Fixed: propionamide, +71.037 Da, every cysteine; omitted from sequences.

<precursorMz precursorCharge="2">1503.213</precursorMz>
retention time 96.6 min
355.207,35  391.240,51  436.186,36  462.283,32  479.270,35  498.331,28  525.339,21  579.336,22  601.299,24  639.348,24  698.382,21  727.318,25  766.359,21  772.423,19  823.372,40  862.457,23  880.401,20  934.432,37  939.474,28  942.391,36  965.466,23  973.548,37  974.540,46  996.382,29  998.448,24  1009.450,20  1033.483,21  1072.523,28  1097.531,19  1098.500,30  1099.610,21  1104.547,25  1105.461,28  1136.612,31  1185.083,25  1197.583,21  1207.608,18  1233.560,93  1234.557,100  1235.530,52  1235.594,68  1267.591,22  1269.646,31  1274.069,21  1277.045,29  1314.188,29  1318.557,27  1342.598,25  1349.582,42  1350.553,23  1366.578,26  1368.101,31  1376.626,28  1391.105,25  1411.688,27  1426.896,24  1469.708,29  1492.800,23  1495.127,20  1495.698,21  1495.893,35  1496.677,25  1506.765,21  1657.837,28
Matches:
1. LLVGAADGYLYMYNLDPQEGGECALMK | 90%
Intensity explained: 20% | Organism: Homo sapiens | Order not fixed by the main ion series: L1-A6, D7-L10, M12-L15, P17-C23, L25-K27
Fragment annotation: {"1234.557": "y11+ iso1", "1233.560": "y11+", "391.240": "y3+", "973.548": "b10+", "462.283": "y4+", "1136.612": "b11+", "1657.837": "b15+", "525.339": "b6+"}

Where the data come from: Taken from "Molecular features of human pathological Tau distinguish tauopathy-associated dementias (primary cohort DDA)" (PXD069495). The sample derives from Homo sapiens. Conditions of this sample: material: cerebral cortex; clinical group: chronic traumatic encephalopathy; extract: sarkosyl-insoluble fraction. Proteolysis was carried out with trypsin. Instrument = timsTOF Pro.